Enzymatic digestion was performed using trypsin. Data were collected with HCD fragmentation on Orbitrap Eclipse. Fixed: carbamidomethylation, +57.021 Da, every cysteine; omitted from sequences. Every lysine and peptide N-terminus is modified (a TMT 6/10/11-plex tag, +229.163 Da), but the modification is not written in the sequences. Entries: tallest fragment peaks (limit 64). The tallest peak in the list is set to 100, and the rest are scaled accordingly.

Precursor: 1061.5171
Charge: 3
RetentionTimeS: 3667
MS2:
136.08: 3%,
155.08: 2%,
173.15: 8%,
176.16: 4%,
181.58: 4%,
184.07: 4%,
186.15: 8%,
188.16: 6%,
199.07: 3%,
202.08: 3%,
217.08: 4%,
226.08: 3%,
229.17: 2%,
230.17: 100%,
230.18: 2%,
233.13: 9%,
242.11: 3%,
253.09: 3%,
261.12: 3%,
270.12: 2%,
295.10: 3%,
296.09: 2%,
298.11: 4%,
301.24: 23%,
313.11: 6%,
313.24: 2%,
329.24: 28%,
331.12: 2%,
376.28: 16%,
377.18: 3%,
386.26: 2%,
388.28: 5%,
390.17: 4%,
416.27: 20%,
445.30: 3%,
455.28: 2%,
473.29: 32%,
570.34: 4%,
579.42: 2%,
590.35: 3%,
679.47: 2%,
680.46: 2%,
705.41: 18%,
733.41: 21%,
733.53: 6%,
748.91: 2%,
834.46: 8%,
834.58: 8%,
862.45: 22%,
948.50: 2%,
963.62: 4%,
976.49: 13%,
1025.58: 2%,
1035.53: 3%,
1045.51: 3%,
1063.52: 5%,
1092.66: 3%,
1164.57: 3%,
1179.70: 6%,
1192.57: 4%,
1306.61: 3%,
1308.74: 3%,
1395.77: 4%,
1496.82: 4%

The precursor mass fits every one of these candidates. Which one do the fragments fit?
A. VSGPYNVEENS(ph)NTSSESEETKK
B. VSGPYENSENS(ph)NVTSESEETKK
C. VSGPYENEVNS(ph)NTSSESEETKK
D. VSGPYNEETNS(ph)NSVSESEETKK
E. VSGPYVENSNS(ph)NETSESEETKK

VSGPYENSENS(ph)NVTSESEETKK, option B. Matched b and y ions per candidate: 14 for A, 21 for B, 16 for C, 15 for D and 16 for E.

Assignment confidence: 98%
Interpreted peaks:
  230.17 whole tag
  473.29 b3
  329.24 b1
  301.24 a1
  862.45 b6
  733.41 b5
  416.27 b2
  705.41 a5
  376.28 y1
  976.49 b7
  233.13 int. PY-CO
  834.46 a6
  834.58 y3
  733.53 y2
  1179.70 y6
  313.11 int. ENS-H2O
  1063.52 b8
  388.28 a2
  963.62 y4
  1395.77 y8
  570.34 b4
  1496.82 y9
  1192.57 b9
  184.07 int. NS-H2O
  217.08 int. SE
  390.17 int. PYE
  199.07 int. SE-H2O
  202.08 int. NS
  445.30 a3
  1035.53 a8
  242.11 int. SGP
  1164.57 a9
  1092.66 y5
  590.35 y6(2+)
  1308.74 y7
  261.12 int. PY
  136.08 immonium Y
  1306.61 b10
  1045.51 b8-H2O
  455.28 b3-H2O
  748.91 y9(2+)
  331.12 int. ENS
  948.50 a7
  155.08 int. GP